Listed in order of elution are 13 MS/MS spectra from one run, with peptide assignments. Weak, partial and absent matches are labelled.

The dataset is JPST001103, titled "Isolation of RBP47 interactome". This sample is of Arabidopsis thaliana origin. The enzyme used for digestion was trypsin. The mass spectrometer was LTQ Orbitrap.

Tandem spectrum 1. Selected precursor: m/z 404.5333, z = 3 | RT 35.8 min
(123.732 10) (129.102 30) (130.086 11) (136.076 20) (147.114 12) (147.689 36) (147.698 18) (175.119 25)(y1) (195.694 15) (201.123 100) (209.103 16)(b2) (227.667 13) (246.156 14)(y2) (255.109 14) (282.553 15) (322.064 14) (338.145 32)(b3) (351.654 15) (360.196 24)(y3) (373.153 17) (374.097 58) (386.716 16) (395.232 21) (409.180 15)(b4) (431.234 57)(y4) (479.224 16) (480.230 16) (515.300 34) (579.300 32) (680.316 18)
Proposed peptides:
1. AHEAEELANAR with an M+1 precursor: very high, 99%
Cleavages seen: 7 of 10

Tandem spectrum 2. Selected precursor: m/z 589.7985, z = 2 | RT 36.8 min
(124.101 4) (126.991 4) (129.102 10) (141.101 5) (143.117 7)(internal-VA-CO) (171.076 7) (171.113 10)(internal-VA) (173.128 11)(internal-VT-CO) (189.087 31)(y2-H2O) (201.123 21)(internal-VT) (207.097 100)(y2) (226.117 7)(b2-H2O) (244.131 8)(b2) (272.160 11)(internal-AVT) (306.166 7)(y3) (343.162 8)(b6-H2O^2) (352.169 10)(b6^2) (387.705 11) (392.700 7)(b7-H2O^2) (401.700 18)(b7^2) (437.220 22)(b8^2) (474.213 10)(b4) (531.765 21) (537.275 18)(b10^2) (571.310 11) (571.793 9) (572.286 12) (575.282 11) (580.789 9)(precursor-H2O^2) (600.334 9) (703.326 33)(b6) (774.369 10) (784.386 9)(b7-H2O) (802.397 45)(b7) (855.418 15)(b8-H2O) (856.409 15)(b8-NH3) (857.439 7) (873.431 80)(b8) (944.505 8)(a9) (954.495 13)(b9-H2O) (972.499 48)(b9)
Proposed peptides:
1. DKETTQVAVTS: very high, 98%
Error: -0.2 ppm
Cleavages seen: 7 of 10
Peptide ends: one end was not made by the enzyme

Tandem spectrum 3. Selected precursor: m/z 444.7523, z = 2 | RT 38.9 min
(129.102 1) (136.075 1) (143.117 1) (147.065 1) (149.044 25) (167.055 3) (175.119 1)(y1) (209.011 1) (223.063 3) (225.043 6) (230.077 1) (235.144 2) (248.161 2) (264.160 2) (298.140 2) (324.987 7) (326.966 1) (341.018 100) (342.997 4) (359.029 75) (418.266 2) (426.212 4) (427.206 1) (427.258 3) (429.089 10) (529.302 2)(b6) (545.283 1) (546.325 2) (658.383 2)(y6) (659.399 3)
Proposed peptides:
1. SAAVLSPSR with an M+1 precursor: low, 45%
2. other: low, 55%

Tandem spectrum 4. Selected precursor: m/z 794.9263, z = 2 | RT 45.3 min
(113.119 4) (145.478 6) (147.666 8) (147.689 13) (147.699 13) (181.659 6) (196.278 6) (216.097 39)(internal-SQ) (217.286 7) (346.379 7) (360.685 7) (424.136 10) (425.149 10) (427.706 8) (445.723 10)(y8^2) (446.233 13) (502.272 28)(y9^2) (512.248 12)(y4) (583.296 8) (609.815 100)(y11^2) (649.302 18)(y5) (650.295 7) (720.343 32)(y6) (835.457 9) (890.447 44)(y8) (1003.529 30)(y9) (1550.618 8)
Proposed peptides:
1. LEKSQLGLAHSYSR: high, 90%
Error: +0.7 ppm
Cleavages seen: 6 of 13
Peptide ends: one end was not made by the enzyme

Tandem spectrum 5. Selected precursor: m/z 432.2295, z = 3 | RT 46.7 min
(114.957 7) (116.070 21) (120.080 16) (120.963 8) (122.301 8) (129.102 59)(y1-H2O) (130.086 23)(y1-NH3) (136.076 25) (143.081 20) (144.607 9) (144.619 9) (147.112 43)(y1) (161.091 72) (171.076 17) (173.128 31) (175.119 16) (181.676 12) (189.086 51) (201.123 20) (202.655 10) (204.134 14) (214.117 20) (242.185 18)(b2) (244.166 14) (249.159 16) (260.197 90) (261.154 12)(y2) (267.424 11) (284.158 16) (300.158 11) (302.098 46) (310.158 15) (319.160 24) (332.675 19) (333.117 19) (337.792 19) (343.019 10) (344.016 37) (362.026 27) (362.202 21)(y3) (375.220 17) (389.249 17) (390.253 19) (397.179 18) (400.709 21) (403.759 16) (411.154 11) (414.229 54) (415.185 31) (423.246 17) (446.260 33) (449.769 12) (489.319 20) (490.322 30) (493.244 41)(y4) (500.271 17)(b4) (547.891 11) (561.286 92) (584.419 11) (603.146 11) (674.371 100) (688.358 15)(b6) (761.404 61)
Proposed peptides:
1. KLEETSIMTNK with an M+1 precursor: high, 90%
Cleavages seen: 7 of 10

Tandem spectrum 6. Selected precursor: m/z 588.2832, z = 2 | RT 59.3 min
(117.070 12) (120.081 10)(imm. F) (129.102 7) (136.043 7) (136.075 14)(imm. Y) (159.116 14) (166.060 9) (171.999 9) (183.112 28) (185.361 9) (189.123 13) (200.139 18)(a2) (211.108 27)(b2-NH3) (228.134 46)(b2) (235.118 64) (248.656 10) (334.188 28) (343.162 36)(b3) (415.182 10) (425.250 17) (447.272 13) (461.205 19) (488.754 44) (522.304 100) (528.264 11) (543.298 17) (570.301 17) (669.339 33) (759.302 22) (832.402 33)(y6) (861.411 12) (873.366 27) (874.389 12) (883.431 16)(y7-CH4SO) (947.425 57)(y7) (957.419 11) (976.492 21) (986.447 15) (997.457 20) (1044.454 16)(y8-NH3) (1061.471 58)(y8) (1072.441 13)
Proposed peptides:
1. INDISFYM(ox)R with an M+1 precursor: low, 55%
2. other: low, 45%

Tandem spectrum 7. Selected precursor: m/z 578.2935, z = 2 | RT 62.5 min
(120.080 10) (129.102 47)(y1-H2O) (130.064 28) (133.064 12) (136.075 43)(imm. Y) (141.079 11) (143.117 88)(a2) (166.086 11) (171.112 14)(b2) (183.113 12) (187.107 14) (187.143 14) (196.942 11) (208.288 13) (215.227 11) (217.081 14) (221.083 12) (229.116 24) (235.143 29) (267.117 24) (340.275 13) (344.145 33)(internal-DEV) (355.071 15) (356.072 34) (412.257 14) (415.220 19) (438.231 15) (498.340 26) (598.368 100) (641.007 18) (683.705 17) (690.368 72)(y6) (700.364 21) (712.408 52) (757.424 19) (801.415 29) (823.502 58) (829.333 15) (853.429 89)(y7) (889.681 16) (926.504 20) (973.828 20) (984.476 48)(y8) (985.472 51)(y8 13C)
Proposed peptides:
1. GIMYTDEVVK with an M+1 precursor: moderate, 70%
2. other: very low, 30%

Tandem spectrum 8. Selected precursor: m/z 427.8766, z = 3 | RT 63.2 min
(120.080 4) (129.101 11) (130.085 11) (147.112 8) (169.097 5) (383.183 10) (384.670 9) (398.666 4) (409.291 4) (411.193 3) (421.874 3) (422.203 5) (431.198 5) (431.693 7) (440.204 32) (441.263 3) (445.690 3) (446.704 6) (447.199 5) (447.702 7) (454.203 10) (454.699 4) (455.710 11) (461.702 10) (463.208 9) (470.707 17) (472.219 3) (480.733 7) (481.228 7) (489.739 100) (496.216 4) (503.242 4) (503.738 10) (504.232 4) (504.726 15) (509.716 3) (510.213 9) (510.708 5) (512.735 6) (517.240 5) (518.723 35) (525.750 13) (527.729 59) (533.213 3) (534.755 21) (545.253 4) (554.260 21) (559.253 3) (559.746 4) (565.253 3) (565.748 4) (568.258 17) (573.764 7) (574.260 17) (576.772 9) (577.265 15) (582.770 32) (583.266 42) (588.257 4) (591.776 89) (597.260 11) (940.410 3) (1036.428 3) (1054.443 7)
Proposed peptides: no peptide assigned

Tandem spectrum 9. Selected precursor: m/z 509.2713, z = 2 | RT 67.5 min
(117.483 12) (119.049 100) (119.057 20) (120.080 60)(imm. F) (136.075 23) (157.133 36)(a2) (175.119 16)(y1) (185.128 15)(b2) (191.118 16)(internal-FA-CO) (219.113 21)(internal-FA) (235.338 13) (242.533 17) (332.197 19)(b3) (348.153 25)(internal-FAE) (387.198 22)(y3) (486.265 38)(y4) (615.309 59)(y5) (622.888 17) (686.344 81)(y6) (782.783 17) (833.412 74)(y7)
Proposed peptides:
1. ALFAEVPDR: very high, 99%
Error: -1.0 ppm
Cleavages seen: 6 of 8
Peptide ends: one end was not made by the enzyme

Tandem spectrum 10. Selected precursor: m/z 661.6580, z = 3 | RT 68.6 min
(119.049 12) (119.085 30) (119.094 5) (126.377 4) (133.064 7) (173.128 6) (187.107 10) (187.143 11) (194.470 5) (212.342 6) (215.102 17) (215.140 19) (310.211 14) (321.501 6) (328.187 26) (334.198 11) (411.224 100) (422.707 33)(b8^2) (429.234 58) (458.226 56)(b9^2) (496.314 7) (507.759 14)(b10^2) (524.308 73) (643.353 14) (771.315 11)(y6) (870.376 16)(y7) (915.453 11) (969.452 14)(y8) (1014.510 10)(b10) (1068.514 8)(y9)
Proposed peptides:
1. HLGHVNADAVVVDEEELH: high, 90%
Error: +1.4 ppm
Cleavages seen: 5 of 17
Peptide ends: one end was not made by the enzyme

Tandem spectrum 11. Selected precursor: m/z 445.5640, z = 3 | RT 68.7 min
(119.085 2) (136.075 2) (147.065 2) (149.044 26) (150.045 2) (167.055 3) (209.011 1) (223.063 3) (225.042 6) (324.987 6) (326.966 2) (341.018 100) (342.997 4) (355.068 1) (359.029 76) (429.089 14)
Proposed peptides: unassigned

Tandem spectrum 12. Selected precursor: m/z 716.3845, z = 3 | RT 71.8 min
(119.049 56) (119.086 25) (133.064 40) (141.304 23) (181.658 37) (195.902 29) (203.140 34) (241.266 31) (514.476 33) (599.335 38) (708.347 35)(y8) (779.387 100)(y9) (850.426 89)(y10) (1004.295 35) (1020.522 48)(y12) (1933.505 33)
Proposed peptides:
1. KIGKDELGDVAGLAATSTASGGK with an M+1 precursor: low, 60%
2. other: low, 40%

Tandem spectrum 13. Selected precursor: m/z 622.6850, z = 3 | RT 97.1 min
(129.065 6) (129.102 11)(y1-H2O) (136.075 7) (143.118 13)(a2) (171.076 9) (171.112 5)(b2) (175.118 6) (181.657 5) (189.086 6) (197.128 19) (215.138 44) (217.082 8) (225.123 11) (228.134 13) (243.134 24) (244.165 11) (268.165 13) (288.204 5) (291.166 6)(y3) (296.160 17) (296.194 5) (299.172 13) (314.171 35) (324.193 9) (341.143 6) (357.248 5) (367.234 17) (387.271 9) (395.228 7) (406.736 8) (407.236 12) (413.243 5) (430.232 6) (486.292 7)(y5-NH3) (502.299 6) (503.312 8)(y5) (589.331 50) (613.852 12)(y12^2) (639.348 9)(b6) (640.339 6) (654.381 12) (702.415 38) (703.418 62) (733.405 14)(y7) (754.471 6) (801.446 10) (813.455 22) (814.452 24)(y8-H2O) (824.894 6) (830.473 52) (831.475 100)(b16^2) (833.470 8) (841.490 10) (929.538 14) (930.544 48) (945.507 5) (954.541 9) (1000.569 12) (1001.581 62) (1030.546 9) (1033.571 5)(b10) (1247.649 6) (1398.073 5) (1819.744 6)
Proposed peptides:
1. AVKPDQPPSIVTELVSGK with an M+1 precursor: moderate, 65%
2. other: very low, 35%